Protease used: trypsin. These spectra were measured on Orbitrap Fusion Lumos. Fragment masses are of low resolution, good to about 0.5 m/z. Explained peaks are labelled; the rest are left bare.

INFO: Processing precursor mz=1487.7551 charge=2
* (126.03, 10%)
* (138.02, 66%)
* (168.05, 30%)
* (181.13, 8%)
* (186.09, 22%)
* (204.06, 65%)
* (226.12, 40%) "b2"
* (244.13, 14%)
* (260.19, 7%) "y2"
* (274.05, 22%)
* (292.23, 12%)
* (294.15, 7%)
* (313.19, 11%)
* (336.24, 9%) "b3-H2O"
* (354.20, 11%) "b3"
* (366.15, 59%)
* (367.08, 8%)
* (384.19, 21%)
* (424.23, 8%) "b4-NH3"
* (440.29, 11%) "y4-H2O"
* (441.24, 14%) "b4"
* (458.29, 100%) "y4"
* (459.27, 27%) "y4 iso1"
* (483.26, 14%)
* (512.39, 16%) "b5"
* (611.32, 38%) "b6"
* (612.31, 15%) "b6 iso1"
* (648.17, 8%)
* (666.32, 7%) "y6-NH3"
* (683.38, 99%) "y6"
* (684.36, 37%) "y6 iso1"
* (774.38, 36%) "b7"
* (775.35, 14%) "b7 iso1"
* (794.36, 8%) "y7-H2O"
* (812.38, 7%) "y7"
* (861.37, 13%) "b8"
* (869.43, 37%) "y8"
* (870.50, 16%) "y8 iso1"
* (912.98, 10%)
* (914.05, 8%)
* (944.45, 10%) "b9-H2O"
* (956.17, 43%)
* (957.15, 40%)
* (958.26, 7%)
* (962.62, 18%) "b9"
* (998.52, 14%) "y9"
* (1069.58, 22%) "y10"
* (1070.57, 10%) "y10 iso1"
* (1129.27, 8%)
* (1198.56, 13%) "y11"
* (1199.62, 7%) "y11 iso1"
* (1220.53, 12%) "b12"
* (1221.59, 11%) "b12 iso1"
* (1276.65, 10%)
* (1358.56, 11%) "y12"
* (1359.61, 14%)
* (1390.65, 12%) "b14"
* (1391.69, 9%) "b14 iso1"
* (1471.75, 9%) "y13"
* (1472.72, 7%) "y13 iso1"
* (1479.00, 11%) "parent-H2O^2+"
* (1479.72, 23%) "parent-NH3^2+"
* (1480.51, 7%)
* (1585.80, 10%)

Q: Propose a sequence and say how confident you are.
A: KPQSAVYSTGSNGILLC[Carbamidomethyl]EAEGEPQPTIK (confidence 90%)